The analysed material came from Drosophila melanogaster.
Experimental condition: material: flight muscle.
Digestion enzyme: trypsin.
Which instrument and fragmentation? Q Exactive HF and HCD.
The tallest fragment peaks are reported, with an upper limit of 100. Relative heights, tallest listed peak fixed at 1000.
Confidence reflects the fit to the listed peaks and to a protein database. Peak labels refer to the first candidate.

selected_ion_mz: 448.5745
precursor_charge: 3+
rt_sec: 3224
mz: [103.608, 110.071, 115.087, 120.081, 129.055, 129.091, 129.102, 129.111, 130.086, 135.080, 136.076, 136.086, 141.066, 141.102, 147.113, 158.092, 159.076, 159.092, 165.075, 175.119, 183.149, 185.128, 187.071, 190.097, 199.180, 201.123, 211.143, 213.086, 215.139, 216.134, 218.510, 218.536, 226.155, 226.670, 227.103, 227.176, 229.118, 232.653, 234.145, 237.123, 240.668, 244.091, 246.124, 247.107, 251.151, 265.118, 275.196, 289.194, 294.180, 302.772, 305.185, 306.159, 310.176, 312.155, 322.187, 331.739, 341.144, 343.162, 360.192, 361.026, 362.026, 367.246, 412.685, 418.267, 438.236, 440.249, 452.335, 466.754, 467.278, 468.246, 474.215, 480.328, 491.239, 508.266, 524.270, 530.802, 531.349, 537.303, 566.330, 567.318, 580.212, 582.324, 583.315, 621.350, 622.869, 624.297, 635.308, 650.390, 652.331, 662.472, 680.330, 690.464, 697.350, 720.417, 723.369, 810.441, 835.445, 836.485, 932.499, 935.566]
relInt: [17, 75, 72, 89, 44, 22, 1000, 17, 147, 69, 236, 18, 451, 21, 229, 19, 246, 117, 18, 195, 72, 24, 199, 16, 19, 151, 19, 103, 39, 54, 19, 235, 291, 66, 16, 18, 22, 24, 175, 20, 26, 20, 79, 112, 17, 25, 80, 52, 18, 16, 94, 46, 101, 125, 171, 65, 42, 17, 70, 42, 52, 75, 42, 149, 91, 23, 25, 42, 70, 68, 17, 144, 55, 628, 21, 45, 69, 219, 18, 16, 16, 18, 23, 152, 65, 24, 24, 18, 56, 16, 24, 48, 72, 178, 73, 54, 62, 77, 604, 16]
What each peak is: y1 +R 175.119, y2 +F 322.187, y3 +W 508.266, y4 +I 621.350, y5 +V 720.417, y6 +D 835.445, y7 +P 932.499, y7²⁺ 466.754, y8²⁺ +K 530.802, b2 +AD 187.071, b6 624.297, b7 +V 723.369, y1-NH3 158.092, y3-NH3 491.239, y3-NH3²⁺ 246.124, a2 159.076, int PDV 312.155, int DPKP 438.236, int KPDV 440.249, int PKPDV 537.303, int PKPDVI 650.390, imm F 120.081, imm W 159.092
Sequence: ADPKPDVIWFR
Conf.: very strong, 99%
Runners-up: none
Chemical formula: C64H94N16O16; Intensity explained: 37%; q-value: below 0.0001; Residues whose order the peaks leave open: A1-D2